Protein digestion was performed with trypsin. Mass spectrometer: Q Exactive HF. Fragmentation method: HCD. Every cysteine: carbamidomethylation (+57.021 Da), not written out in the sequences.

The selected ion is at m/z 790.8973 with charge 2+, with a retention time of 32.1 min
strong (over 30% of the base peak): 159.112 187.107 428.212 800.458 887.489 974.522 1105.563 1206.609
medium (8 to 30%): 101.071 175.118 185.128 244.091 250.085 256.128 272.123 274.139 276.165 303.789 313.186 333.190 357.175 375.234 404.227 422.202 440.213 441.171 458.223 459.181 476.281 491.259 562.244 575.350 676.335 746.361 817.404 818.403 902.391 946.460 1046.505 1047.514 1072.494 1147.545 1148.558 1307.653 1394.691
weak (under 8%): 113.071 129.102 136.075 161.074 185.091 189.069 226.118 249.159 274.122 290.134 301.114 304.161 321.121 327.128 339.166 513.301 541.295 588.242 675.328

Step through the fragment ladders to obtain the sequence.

Precursor at m/z 790.8973 and 2+, hence neutral mass 1579.780 Da.

Here is the y series, read from the C-terminus and starting from water plus a proton (19.018):
y1 175.118: +156.100 = R
y2 276.165: +101.047 = T
y3 375.234: +99.069 = V
y4 476.281: +101.047 = T
y5 575.350: +99.069 = V
y7 800.458: +225.108 = possibly P + Q
y8 887.489: +87.031 = S
y9 974.522: +87.033 = S
y10 1105.563: +131.041 = M
y11 1206.609: +101.046 = T
y12 1307.653: +101.044 = T
y13 1394.691: +87.038 = S
From the last y ion to the whole peptide (MH+): 186.10 = possibly W, or S + V

We read the b series from the N-terminus, starting from a proton (1.007):
b2 187.107: +186.100 = possibly S + V
b3 274.139: +87.032 = S

Combined: [gap 186.100]STTMSS[gap 225.108]VTVTR. These steps give only the mass of each gap.

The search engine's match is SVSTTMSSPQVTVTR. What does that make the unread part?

Gap 186.100 -> SV (186.100)
Gap 225.108 -> PQ (225.111)
Calculated mass 1579.788 Da; observed 1579.780 Da.

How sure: 0.99
Fragment assignments:
101.071,Imm-Q
159.112,a2
175.118,y1
185.091,internal SP
187.107,b2
226.118,internal PQ
256.128,b3-H2O
272.123,internal SSP
274.139,b3
276.165,y2
290.134,internal STT
357.175,b4-H2O
375.234,y3
458.223,b5-H2O
476.281,y4
575.350,y5
800.458,y7
887.489,y8
974.522,y9
1105.563,y10
1206.609,y11
1307.653,y12
1394.691,y13